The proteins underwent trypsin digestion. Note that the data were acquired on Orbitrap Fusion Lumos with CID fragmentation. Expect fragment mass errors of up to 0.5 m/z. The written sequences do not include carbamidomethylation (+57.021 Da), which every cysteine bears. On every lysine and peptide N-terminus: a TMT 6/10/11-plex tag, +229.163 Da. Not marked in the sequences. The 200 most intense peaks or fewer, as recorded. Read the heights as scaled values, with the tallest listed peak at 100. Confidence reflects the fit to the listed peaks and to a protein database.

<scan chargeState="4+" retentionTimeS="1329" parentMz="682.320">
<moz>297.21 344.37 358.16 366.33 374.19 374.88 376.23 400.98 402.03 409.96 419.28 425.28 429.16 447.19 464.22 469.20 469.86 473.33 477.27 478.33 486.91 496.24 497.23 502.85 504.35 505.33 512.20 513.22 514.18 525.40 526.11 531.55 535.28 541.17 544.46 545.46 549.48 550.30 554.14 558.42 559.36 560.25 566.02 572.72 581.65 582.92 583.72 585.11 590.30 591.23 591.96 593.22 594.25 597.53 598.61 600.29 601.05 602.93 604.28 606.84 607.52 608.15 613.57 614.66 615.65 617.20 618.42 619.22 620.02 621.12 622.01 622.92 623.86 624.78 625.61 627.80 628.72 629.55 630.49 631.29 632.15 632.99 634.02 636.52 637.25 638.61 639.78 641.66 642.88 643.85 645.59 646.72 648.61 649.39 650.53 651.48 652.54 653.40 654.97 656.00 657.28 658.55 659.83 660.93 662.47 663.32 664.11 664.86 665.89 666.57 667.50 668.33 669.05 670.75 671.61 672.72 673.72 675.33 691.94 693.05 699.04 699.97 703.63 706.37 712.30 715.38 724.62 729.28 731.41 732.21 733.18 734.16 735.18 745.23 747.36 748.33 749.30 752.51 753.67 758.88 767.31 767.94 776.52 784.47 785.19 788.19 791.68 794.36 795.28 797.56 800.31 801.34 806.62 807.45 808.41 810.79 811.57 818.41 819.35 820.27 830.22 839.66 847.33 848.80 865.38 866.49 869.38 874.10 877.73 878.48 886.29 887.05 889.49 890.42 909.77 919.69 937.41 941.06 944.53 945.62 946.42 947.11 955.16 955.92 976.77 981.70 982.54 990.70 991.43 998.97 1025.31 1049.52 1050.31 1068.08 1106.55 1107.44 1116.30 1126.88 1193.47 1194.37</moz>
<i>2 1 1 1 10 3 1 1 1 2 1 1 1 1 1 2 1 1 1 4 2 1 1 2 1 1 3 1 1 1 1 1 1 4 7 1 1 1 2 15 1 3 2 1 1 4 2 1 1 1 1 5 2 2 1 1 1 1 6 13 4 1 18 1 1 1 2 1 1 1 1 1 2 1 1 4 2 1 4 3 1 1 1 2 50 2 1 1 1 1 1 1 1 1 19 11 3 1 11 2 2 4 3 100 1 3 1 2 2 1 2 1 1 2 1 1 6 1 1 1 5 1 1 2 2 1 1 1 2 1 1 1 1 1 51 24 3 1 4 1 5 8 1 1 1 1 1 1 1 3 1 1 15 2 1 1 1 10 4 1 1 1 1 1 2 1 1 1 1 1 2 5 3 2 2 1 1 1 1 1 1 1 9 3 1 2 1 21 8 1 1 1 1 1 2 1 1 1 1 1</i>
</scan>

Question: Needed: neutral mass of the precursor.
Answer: Mass (neutral) 2725.251 Da, computed as (m/z − 1.00728) × 4.

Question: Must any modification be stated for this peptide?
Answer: No, there is none to report.

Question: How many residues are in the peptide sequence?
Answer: Its length is 23 residues.

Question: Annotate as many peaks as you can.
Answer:
374.19 y7++
558.42 b7++
593.22 y5+
594.25 y5+ M+1
606.84 b8++
613.57 b14+++
618.42 b3+
637.25 y18+++ or b15+++
660.93 b16+++
663.32 b9++
731.41 b4+
732.21 b4+ M+1
747.36 y7+
748.33 y7+ M+1
806.62 y16++
818.41 y8+ or b5+
889.49 y9+
890.42 y9+ M+1
955.16 y18++ or b15++
990.70 b16++

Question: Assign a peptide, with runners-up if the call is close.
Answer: NCNLSHCPIAHSGCAAPGPASYR (confidence 0.99)

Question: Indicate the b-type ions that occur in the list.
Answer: b3, b4, b7, b8, b9, b14 and b16.

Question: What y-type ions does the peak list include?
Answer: y5, y7, y9 and y16.

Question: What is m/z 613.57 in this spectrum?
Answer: The m/z 613.57 peak is b14+++, meaning the first 14 residues (NCNLSHCPIAHSGC), charge 3+.

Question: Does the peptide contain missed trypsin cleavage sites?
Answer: Zero missed sites.